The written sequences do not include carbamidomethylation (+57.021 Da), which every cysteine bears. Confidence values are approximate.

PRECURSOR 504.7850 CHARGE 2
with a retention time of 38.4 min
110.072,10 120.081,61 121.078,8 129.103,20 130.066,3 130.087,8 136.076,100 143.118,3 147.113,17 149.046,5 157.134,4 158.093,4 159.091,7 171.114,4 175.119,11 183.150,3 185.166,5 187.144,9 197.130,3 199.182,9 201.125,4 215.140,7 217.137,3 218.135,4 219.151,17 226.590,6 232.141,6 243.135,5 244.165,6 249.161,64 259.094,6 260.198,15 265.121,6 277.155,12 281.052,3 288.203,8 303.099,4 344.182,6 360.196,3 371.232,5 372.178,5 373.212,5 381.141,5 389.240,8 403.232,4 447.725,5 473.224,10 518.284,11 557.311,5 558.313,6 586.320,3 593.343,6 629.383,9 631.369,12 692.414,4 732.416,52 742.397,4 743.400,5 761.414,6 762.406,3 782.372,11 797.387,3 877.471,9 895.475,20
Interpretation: LYTLEELK
Probability: 99%
Runners-up: nothing close
Formula: C47H77N9O15 | Calculated monoisotopic mass: 1007.5539 Da | Error: +1.5 ppm | Share of listed intensity explained: 59% | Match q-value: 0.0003
Peak assignments:
129.10: y(1)-H2O
130.09: y(1)-NH3
136.08: imm(Y)
147.11: y(1)
187.14: TL-CO internal
197.13: TL-H2O internal
215.14: TL internal
243.14: LE internal
249.16: a(2)
259.09: EE internal
260.20: y(2)
265.12: YT internal
277.16: b(2)
344.18: TLE internal
360.20: b(3)-H2O
371.23: y(3)-H2O
372.18: LEE internal
389.24: y(3)
473.22: TLEE internal
518.28: y(4)
631.37: y(5)
732.42: y(6)
877.47: y(7)-H2O
895.48: y(7)

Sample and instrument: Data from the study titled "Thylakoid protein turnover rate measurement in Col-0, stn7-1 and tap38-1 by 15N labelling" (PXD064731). In terms of species, the sample is from Arabidopsis thaliana. Protein cleavage by trypsin. Setup: Orbitrap Exploris 240, HCD.